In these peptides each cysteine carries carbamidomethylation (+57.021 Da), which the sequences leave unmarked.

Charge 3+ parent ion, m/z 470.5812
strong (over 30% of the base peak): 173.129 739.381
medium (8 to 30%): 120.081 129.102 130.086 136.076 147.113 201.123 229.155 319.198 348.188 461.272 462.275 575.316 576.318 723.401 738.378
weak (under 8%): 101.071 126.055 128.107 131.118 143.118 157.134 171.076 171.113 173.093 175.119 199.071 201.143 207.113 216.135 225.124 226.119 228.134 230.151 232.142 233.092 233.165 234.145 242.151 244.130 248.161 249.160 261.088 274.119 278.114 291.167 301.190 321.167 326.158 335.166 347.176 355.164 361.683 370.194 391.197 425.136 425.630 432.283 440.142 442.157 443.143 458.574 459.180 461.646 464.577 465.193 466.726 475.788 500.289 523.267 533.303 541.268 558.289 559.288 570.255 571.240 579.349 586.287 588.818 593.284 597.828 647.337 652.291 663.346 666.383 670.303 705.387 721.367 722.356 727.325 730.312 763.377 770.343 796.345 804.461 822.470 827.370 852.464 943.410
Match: QSEDKVGSFIATK
Match probability: 0.99
Chemical formula: C61H100N16O22
Calculated monoisotopic mass: 1408.7198 Da
Share of listed intensity explained: 22%
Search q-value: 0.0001
Residues the ladder does not order: Q1-S2
Peak labels: a_1 at 101.07, Imm-F at 120.08, y_1-H2O at 129.10, y_1-NH3 at 130.09, y_1 at 147.11, b_2-NH3 at 199.07, y_2-H2O at 230.15, y_2 at 248.16, y_3-H2O at 301.19, y_3 at 319.20, b_6-H2O++ at 335.17, y_4 at 432.28, b_4-H2O at 442.16, b_4-NH3 at 443.14, prec-H2O+++ at 464.58, y_9++ at 475.79, y_10++ at 533.30, b_5-H2O at 570.26, b_5-NH3 at 571.24, y_5 at 579.35, y_11-H2O++ at 588.82, y_11++ at 597.83, y_6 at 666.38, b_6-NH3 at 670.30, y_7 at 723.40, b_7-NH3 at 727.33, y_8-H2O at 804.46, y_8 at 822.47

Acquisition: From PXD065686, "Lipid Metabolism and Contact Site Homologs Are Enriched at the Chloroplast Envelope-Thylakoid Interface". Sample organism: Lathyrus oleraceus. Experimental condition: material: chloroplast membrane fraction; extract: sucrose gradient membrane fraction, in-gel tryptic digest. Protein digestion was performed with trypsin. The peptides were measured on Orbitrap Eclipse.